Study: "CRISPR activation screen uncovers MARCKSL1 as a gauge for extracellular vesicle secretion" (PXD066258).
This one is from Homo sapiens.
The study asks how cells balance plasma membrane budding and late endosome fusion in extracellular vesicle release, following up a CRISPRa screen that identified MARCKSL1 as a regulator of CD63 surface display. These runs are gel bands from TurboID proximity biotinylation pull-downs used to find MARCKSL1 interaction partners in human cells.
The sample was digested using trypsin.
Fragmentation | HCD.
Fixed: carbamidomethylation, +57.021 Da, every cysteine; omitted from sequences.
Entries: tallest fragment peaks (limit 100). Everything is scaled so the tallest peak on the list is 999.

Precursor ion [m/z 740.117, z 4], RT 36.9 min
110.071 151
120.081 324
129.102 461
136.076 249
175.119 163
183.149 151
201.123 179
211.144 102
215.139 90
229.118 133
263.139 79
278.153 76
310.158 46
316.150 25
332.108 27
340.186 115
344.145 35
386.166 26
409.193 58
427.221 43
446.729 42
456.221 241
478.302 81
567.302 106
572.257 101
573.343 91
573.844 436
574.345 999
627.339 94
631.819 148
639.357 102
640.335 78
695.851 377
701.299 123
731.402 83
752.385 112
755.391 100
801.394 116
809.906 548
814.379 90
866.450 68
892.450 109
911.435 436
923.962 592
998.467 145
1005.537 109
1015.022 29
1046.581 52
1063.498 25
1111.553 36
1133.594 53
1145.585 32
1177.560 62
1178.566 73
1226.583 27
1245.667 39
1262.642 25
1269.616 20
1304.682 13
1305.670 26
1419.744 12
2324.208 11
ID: IGRYHQHLQEQLDLDLSPLEYMMK
P(correct): 0.90
Molecular formula: C131H205N35O39S2 | Calculated mass: 2956.4575 Da | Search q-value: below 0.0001 | From protein: ATP-binding cassette sub-family F member 2 (ABCF2, Q9UG63) | Location: 462-485 | Species: Homo sapiens | Order not shown by the fragments: I1-H5, L12-D13, M23-K24
Peaks accounted for:
| m/z | ion |
|---|---|
| 923.962 | b15++ |
| 809.906 | b13++ |
| 129.102 | y1-H2O |
| 911.435 | y7 |
| 695.851 | b11++ |
| 136.076 | Imm-Y |
| 456.221 | y7++ |
| 201.123 | int. LS |
| 110.071 | Imm-H |
| 183.149 | int. PL-CO |
| 631.819 | b10++ |
| 998.467 | y8 |
| 229.118 | int. LD |
| 701.299 | y5 |
| 801.394 | b13-NH3++ |
| 340.186 | int. PLE |
| 892.450 | b7 |
| 1005.537 | b8 |
| 567.302 | b9++ |
| 211.144 | int. PL |
| 572.257 | y4 |
| 755.391 | b6 |
| 627.339 | b5 |
| 814.379 | y6 |
| 278.153 | y2 |
| 866.450 | b14++ |
| 409.193 | y3 |
| 1133.594 | b9 |
| 427.221 | int. SPLE |
| 446.729 | b7++ |
| 1111.553 | y9 |
| 344.145 | int. DLD |
| 1015.022 | b17-H2O++ |
| 1226.583 | y10 |
| 386.166 | int. QEQ |
| 316.150 | int. DLS |
| 1262.642 | b10 |